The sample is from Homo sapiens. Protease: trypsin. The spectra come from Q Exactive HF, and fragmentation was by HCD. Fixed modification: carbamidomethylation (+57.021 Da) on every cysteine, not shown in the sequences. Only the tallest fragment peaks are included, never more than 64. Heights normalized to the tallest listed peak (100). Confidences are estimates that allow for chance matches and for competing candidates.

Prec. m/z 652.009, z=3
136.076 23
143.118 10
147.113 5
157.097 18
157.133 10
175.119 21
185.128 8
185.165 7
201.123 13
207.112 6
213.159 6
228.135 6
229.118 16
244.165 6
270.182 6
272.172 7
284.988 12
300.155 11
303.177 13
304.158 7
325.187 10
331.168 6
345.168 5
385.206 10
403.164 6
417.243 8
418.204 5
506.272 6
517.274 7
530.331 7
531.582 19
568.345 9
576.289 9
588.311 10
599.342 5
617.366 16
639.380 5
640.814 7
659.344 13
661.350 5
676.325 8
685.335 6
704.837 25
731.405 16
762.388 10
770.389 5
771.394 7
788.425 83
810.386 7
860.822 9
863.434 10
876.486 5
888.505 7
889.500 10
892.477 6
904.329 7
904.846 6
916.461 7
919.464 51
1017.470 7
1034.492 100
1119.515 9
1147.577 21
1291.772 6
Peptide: LASTLVHLGEYQ(-nh3)AAVDGAR
Certainty: 70%
Also possible: anything else, 30%
Neutral mass: 1953.005 Da
Labelled peaks: Y immonium (136.076) | a2 (157.133) | y1 (175.119) | b2 (185.128) | a3 (244.165) | y3 (303.177) | y4 (418.204) | y5 (517.274) | y6 (588.311) | y7 (659.344) | y13-18^2 (676.325) | y13^2 (685.335) | y8 (770.389) | y11 (1119.515)